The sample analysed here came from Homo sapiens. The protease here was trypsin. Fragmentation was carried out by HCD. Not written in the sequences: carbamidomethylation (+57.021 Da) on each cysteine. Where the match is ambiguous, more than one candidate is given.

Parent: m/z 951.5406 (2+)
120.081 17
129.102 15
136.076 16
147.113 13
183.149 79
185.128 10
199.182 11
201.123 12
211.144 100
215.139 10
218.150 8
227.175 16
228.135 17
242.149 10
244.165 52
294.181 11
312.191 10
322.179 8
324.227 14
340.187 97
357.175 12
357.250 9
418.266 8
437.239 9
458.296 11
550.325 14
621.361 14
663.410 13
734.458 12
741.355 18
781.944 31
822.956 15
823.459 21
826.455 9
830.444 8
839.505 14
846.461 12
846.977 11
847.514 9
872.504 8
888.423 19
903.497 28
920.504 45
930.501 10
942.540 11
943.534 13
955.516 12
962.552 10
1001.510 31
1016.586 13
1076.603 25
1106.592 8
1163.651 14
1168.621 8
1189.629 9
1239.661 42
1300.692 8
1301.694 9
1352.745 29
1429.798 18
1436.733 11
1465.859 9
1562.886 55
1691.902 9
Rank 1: PLEPILYNDILYTLPK
Probability: 0.99
Modified residues: none; Molecular formula: C92H144N18O25; Monoisotopic mass: 1901.0550 Da; Explained intensity: 61%; Cleavages seen: 14 of 15; From protein: Focadhesin (FOCAD, Q5VW36); Residues: 500-515; Observed mass: 1901.067 Da; Stretches of unproven order: P1-L2
Labelled peaks: 211.144 is b_2+; 340.187 is b_3+; 183.149 is a_2+; 1562.886 is y_13+; 244.165 is y_2+; 1239.661 is y_10+; 781.944 is y_13++; 1352.745 is y_11+; 1076.603 is y_9+; 227.175 is int. IL; 136.076 is Y immonium; 129.102 is y_1-H2O+; 324.227 is int. PIL; 550.325 is b_5+; 621.361 is y_5+; 147.113 is y_1+; 663.410 is b_6+; 846.461 is y_14++; 458.296 is y_4+; 942.540 is precursor-H2O++; 199.182 is int. IL-CO; 962.552 is y_8+; 215.139 is int. TL; 312.191 is a_3+; 437.239 is b_4+; 1691.902 is y_14+; 357.250 is y_3+; 847.514 is y_7+; 1168.621 is b_10+; 322.179 is b_3-H2O+